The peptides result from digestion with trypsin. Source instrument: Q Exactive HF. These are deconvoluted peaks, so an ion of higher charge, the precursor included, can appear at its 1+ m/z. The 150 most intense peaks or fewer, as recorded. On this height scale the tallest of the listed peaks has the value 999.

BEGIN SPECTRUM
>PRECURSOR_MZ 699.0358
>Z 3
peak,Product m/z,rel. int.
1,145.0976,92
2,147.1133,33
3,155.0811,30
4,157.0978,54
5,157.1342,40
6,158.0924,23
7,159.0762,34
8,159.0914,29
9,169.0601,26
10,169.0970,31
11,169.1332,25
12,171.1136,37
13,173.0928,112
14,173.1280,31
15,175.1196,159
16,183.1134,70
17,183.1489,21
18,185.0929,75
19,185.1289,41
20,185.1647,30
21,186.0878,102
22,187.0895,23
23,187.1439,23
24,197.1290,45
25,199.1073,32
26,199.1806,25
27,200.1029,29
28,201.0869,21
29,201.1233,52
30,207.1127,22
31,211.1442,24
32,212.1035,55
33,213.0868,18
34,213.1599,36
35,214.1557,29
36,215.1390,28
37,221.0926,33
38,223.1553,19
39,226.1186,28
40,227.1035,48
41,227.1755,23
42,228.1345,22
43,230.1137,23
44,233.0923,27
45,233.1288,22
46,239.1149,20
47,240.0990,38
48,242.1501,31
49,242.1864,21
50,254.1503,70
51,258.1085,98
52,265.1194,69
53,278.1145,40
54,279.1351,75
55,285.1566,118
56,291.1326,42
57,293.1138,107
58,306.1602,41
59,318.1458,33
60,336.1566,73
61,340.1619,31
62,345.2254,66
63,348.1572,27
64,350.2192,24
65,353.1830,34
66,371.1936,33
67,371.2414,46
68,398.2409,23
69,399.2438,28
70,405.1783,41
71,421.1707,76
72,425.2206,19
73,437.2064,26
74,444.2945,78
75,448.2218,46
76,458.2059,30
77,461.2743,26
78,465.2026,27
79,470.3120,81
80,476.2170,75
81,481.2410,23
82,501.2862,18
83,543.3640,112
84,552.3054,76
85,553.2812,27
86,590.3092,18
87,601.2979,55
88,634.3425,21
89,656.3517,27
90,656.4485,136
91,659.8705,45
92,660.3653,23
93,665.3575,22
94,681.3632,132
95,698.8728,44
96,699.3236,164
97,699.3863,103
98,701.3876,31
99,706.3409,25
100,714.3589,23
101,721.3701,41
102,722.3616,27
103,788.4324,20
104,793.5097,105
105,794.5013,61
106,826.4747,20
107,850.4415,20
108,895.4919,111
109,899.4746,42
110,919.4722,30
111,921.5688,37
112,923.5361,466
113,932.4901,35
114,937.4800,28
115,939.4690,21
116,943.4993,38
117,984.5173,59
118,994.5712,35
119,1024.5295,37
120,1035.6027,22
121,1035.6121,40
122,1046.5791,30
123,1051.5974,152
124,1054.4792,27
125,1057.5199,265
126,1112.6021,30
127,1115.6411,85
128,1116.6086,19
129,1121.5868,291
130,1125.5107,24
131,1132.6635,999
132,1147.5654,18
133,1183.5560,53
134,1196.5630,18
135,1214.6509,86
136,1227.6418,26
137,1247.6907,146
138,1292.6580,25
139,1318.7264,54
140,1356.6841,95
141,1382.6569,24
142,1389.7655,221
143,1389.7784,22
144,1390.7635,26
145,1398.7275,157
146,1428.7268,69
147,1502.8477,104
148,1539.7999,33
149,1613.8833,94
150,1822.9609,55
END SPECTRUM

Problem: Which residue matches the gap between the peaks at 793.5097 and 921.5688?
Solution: gap=128.0591; residue=glutamine (Q); residue mass=128.0586

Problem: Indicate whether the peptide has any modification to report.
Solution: Modifications to report: none.

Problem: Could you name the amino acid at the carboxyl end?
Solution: Arginine, symbol R.

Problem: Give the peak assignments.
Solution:
* 145.0976 = a2
* 155.0811 = b2-H2O
* 158.0924 = y1-NH3
* 173.0928 = b2
* 175.1196 = y1
* 258.1085 = internal-AAD
* 318.1458 = b3-H2O
* 336.1566 = b3
* 340.1619 = internal-PNQ
* 345.2254 = y3
* 350.2192 = internal-HLV
* 353.1830 = internal-EQL-H2O
* 371.1936 = internal-EQL
* 421.1707 = internal-YEQ
* 437.2064 = a4
* 444.2945 = y4
* 465.2026 = b4
* 543.3640 = y5
* 590.3092 = internal-PNQHL
* 656.4485 = y6
* 659.8705 = y12^2
* 665.3575 = y18^3
* 706.3409 = b6
* 793.5097 = y7
* 921.5688 = y8
* 1035.6121 = y9
* 1115.6411 = y10-NH3
* 1132.6635 = y10
* 1247.6907 = y11
* 1318.7264 = y12
* 1389.7655 = y13
* 1390.7635 = y13 iso1
* 1502.8477 = y14
* 1613.8833 = y15-NH3

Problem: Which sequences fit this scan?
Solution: TAYEQLAADPNQHLVVAVR
ID confidence: very high, 99%